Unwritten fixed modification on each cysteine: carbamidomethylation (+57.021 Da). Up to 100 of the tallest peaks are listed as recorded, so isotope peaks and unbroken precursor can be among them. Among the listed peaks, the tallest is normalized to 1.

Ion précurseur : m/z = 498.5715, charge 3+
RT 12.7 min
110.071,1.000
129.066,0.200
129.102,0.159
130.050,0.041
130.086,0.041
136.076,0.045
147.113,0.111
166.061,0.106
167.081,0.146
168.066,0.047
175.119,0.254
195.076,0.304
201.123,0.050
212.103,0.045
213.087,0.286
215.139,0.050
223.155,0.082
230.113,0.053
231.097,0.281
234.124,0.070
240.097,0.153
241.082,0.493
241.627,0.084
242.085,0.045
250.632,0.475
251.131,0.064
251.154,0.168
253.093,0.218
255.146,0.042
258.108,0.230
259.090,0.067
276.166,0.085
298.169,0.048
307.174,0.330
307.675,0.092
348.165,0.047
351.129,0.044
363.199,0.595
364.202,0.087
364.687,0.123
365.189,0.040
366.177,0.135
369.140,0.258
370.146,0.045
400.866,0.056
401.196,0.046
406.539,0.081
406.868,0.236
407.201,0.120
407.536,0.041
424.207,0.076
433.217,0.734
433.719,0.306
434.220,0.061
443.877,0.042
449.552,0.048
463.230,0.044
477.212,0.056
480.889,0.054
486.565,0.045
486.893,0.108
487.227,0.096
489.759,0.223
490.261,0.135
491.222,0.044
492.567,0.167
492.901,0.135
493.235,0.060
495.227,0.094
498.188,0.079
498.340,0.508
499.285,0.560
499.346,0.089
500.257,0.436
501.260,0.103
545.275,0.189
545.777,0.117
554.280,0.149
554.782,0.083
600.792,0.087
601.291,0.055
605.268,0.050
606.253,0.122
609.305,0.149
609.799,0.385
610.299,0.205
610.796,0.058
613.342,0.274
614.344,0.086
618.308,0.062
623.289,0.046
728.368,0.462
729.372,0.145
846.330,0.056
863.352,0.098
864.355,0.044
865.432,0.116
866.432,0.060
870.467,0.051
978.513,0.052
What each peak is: 175.119 -> y1 +R | 276.166 -> y2 +T | 363.199 -> y3 +S | 500.257 -> y4 +H | 250.632 -> y4++ | 613.342 -> y5 +I | 307.174 -> y5++ | 728.368 -> y6 +D | 364.687 -> y6++ | 865.432 -> y7 +H | 433.217 -> y7++ | 978.513 -> y8 +L | 489.759 -> y8++ | 554.280 -> y9++ +E | 618.308 -> y10++ +Q | 259.090 -> b2 +EE | 241.627 -> y4-H2O++ | 298.169 -> y5-H2O++ | 424.207 -> y7-H2O++ | 545.275 -> y9-H2O++ | 609.305 -> y10-H2O++ | 609.799 -> y10-NH3++ | 241.082 -> b2-H2O | 369.140 -> b3-H2O | 863.352 -> b7-H2O | 231.097 -> a2 | 492.567 -> parent-H2O+++ | 230.113 -> int. EQ-CO | 240.097 -> int. EQ-H2O | 253.093 -> int. HD | 258.108 -> int. EQ | 366.177 -> int. LHD | 110.071 -> imm H | 242.085 -> b2-H2O iso1 | 251.131 -> y4++ iso1 | 307.675 -> y5++ iso1 | 364.202 -> y3 iso1 | 365.189 -> y6++ iso1 | 370.146 -> b3-H2O iso1 | 433.719 -> y7++ iso1 | 434.220 -> y7++ iso2 | 490.261 -> y8++ iso1 | 492.901 -> parent-H2O+++ iso1 | 493.235 -> parent-H2O+++ iso2 | 501.260 -> y4 iso1 | 545.777 -> y9-H2O++ iso1 | 554.782 -> y9++ iso1 | 610.299 -> y10-NH3++ iso1 | 610.796 -> y10-NH3++ iso2 | 614.344 -> y5 iso1 | 729.372 -> y6 iso1 | 864.355 -> b7-H2O iso1 | 866.432 -> y7 iso1
Rank 1: EEQELHDIHSTR (0.99)
Formula: C61H96N20O24 | Error: +1.4 ppm | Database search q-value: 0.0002 | Protein match: Neuronal membrane glycoprotein M6-a (Gpm6a, P35802) | Residues: 258-269 | Species: Mus musculus | Observed mass: 1492.693 Da | Order taken from the database: none

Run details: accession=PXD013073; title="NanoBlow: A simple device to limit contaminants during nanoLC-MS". Sampled organism(s): Mus musculus. Conditions of this sample: material: brain tryptic digest; dose: 500 ng peptide injected. Digestion of the proteins employed trypsin. The fragmentation method was HCD, and the measurements were made on Q Exactive.